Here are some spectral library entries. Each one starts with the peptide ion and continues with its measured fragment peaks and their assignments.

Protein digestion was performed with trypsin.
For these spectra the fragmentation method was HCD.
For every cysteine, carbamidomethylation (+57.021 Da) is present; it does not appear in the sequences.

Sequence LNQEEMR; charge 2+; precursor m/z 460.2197
70.066 3
72.082 8
73.048 3
84.045 8 immonium E-H2O
84.082 5
86.097 100 immonium L/I
87.056 2 immonium N
91.058 5
101.071 6 immonium Q
102.055 5 immonium E
129.103 7
130.086 3
131.118 11
136.076 2
147.113 9
149.045 5
167.056 11
175.119 10 y_1
183.113 6
200.139 3 a_2
211.108 6 b_2-NH3
225.043 13
225.123 3
226.043 5
228.135 5 b_2
239.095 13
242.150 3
299.062 9
306.160 11 y_2
337.648 3 y_5-H2O^2+
345.225 4
386.157 4
401.131 3
435.202 7 y_3
564.245 8 y_4
675.280 3 y_5-NH3
678.330 11
692.303 10 y_5
789.346 5
806.343 7 y_6
ID confidence: 0.99

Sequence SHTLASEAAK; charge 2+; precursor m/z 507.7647
84.082 20 immonium K-NH3
110.072 19 immonium H
120.081 16
129.103 35 y_1-H2O
130.087 21 y_1-NH3
143.082 14 int. AA
147.113 43 y_1
152.082 6
166.061 6
167.093 8
169.098 5
179.094 5
195.088 9
197.104 18 a_2
207.089 4 b_2-H2O
208.072 17
214.119 45
218.150 12 y_2
225.098 100 b_2
264.108 7
276.171 5
288.119 6 int. ASE
289.187 14 y_3
294.181 36
308.136 8 b_3-H2O
326.147 17 b_3
333.193 11
361.190 4
365.219 18
418.232 5 y_4
436.259 5
455.242 9 y_9-H2O^2+
464.251 7 y_9^2+
498.759 18 prec-H2O^2+
505.263 9 y_5
576.301 12 y_6
689.383 19 y_7
772.428 7 y_8-H2O
790.432 33 y_8
797.384 4 b_8
ID confidence: 0.99

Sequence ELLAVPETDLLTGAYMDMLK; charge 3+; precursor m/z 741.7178
187.144 55
197.129 25 int. VP
199.108 21 int. PE-CO
201.124 23 int. DL-CO
215.139 75 a_2
227.103 37 int. PE
229.118 17 int. DL
243.109 19
243.134 58 b_2
260.197 16 y_2
262.139 28
328.150 17 int. PET
338.207 70 b_3-H2O
356.220 35 b_3
357.179 23
361.209 29
391.239 23 y_3
409.246 49 b_4-H2O
410.138 23 int. YMD
413.242 24
425.167 20
427.255 44 b_4
443.178 100 int. PETD
474.295 24
498.328 17 a_5
506.267 26 y_4
526.326 45 b_5
528.265 26
556.261 39 int. PETDL
637.305 34 y_5
669.345 20 int. PETDLL
800.373 48 y_6
825.443 26
830.459 40
871.401 26 y_7
928.426 100 y_8
943.550 31
1029.476 88 y_9
1142.557 30 y_10
1185.646 19
ID confidence: 0.99